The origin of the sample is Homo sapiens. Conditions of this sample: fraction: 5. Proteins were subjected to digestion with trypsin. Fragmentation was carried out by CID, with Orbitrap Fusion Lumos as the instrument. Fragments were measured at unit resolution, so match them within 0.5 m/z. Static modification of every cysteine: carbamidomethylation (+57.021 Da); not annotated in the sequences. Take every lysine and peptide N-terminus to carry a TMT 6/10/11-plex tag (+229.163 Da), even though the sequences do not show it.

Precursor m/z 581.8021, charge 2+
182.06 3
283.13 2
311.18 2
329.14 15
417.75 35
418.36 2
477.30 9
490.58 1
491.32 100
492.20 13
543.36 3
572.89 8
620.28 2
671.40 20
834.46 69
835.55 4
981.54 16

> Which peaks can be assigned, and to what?
| m/z | ion |
|---|---|
| 182.06 | y1 |
| 311.18 | y2-H2O |
| 329.14 | y2 |
| 492.20 | y3 |
| 543.36 | b3 |
| 572.89 | prec-H2O++ |
| 620.28 | y4 |
| 671.40 | b4 |
| 834.46 | b5 |
| 835.55 | b5 iso1 |
| 981.54 | b6 |

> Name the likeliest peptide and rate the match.
EALQYFY [99%]

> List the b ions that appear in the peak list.
b3, b4, b5 and b6.